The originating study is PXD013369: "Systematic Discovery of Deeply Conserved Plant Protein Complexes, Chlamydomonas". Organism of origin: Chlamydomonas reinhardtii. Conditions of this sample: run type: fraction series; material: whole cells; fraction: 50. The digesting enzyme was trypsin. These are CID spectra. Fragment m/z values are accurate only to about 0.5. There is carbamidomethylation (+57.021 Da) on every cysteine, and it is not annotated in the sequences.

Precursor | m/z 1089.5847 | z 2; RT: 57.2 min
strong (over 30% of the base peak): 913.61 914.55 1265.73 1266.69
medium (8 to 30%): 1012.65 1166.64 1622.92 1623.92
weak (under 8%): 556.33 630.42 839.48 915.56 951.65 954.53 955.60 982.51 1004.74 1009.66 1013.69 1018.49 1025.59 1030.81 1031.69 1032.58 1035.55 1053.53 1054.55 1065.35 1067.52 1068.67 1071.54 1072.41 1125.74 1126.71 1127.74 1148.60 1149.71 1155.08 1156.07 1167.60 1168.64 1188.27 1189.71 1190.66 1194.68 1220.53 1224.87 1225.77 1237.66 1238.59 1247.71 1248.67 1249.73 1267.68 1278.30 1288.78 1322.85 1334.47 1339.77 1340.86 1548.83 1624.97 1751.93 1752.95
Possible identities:
1. VAAGQEPWDVLVPGEVSGVLR (90%)
Mods: none
Elemental formula: C98H156N26O30
Precursor error: +3.1 ppm
Intensity explained: 82%
Bonds covered: 8 of 20
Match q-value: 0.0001
Stretches of unproven order: V1-A2, A3-E6, P7-W8, P13-E15, V16-R21
Fragment matches: 913.61 [y9], 1265.73 [b12], 914.55 [y9 iso1], 1266.69 [b12 iso1], 1012.65 [y10], 1622.92 [y15], 1623.92 [y15 iso1], 1166.64 [b11], 1125.74 [y11], 1013.69 [y10 iso1], 1248.67 [b12-NH3], 1053.53 [b10], 1247.71 [b12-H2O], 1126.71 [y11 iso1], 1167.60 [b11 iso1], 1224.87 [y12], 954.53 [b9], 1054.55 [b10 iso1], 1225.77 [y12 iso1], 1249.73 [b12-NH3 iso1], 1004.74 [y19++], 1148.60 [b11-H2O], 1339.77 [y13], 955.60 [b9 iso1], 1548.83 [b15], 1340.86 [y13 iso1], 630.42 [y6]